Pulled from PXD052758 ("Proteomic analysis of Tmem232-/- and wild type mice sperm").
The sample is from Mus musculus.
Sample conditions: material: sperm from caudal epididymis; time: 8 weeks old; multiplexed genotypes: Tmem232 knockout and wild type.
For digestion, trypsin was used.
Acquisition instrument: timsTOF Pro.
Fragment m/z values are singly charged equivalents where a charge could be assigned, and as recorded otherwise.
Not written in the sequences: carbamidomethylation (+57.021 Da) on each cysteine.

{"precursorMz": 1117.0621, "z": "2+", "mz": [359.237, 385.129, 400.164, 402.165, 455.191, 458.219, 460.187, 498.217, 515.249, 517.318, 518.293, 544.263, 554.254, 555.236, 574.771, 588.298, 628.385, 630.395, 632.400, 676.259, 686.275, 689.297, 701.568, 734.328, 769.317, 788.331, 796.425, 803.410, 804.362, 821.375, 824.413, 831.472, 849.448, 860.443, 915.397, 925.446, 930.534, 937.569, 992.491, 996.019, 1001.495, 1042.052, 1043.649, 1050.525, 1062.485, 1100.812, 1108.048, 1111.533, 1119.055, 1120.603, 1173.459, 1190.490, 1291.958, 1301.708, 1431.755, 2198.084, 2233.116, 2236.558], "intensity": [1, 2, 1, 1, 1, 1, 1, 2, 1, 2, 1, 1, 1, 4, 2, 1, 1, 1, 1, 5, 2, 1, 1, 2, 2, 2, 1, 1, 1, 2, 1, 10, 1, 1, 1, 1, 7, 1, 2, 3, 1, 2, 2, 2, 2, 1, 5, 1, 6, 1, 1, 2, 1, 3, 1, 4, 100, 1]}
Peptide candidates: {"QDTGIGMTQEELVSNLGTIAR": 0.99}
Precursor mass error: +1.8 ppm
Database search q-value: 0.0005
Protein: Heat shock protein 75 kDa, mitochondrial (Trap1, Q9CQN1)
Specificity: one end was not made by the enzyme
Order taken from the database: Q1-G4, G6-T8, S14-N15, G17-T18, I19-R21
Annotation:
359.237 → y3
385.129 → b4-17
402.165 → b4
498.217 → b5-17
515.249 → b5
517.318 → y5
554.254 → b6-18
555.236 → b6-17
630.395 → y6
686.275 → b7-17
804.362 → b8
831.472 → y8
915.397 → b9-17
930.534 → y9
1108.048 → precursor-18^2
1173.459 → b11-17
1190.490 → b11
1301.708 → y12
2233.116 → precursor